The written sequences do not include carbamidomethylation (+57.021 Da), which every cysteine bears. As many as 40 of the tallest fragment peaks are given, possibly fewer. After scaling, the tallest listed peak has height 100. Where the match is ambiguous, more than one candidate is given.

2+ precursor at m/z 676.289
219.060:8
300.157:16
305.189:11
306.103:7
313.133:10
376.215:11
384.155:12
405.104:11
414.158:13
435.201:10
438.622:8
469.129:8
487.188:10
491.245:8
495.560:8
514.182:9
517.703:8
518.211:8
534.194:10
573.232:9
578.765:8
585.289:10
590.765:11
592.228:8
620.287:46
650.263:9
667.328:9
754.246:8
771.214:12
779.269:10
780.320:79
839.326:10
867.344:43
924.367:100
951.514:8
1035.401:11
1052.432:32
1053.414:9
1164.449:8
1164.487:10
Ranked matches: {"GIEQGSCEDASAK": "confident"}
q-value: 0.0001 | From protein: Antihemorrhagic factor cHLP-B-like (fetub, A0A8C9YDK9) | Order not shown by the fragments: G1-E3, A10-K13
Annotation:
m/z 376.215: y4
m/z 491.245: y5
m/z 620.287: y6
m/z 780.320: y7
m/z 867.344: y8
m/z 924.367: y9
m/z 1052.432: y10
m/z 300.157: b3
m/z 1035.401: y10-NH3
m/z 518.211: y10-NH3++
m/z 1164.449: y11-NH3
m/z 405.104: CED internal

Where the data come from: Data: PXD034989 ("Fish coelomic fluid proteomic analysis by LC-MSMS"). Digest: trypsin. The mass spectrometer was timsTOF Pro.